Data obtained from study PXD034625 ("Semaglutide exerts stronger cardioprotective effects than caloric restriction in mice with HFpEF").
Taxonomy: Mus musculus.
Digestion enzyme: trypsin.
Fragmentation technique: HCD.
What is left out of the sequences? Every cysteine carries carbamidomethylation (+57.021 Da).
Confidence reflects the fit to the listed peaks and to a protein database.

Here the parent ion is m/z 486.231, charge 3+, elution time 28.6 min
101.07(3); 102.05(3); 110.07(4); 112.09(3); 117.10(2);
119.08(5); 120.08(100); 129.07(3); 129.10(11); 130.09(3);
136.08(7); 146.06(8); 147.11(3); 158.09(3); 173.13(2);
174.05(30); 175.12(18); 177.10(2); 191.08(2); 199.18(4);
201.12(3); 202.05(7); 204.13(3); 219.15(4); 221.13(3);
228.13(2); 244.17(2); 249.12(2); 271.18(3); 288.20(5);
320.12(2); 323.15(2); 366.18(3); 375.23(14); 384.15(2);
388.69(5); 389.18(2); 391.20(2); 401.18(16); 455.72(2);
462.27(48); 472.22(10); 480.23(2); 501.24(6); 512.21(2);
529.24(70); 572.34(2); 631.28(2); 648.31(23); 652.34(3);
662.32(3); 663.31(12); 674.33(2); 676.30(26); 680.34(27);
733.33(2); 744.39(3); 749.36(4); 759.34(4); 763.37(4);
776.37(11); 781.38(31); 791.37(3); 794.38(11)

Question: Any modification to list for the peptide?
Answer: The answer is yes: dioxidation on W8.

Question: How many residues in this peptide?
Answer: Residues: 12.

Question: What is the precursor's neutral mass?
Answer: First m/z − 1.00728, then × 3: 1455.671 Da.

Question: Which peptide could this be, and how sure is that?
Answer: REDAGFTW(+31.99)SSLR, 90%

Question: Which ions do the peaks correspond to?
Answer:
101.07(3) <int AG-CO>; 102.05(3) <Imm-E>; 110.07(4) <?>; 112.09(3) <Imm-R-NH3>; 117.10(2) <?>;
119.08(5) <?>; 120.08(100) <Imm-F>; 129.07(3) <int AG>; 129.10(11) <?>; 130.09(3) <?>;
136.08(7) <?>; 146.06(8) <?>; 147.11(3) <?>; 158.09(3) <y1-NH3+>; 173.13(2) <int SL-CO>;
174.05(30) <?>; 175.12(18) <y1+>; 177.10(2) <?>; 191.08(2) <?>; 199.18(4) <?>;
201.12(3) <int SL>; 202.05(7) <?>; 204.13(3) <?>; 219.15(4) <?>; 221.13(3) <int FT-CO>;
228.13(2) <?>; 244.17(2) <?>; 249.12(2) <int FT>; 271.18(3) <y2-NH3+>; 288.20(5) <y2+>;
320.12(2) <int TW(+31.99)>; 323.15(2) <?>; 366.18(3) <?>; 375.23(14) <y3+>; 384.15(2) <b3-NH3+>;
388.69(5) <?>; 389.18(2) <b7++>; 391.20(2) <y6++>; 401.18(16) <b3+>; 455.72(2) <y7-H2O++>;
462.27(48) <y4+>; 472.22(10) <b4+>; 480.23(2) <parent-H2O+++>; 501.24(6) <a5+>; 512.21(2) <b5-NH3+>;
529.24(70) <b5+>; 572.34(2) <?>; 631.28(2) <?>; 648.31(23) <a6+>; 652.34(3) <?>;
662.32(3) <y5-H2O+>; 663.31(12) <y5-NH3+>; 674.33(2) <?>; 676.30(26) <b6+>; 680.34(27) <y5+>;
733.33(2) <?>; 744.39(3) <?>; 749.36(4) <?>; 759.34(4) <b7-H2O+>; 763.37(4) <y6-H2O+>;
776.37(11) <?>; 781.38(31) <y6+>; 791.37(3) <?>; 794.38(11) <?>

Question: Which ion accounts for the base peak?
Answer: Ion: Imm-F. m/z: 120.08. Corresponds to the immonium ion of phenylalanine.

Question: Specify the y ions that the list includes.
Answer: y1, y2, y3, y4, y5 and y6.

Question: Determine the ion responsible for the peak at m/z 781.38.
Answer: Ion: y6+. m/z: 781.38. Corresponds to the last 6 residues (TWSSLR), charge 1+.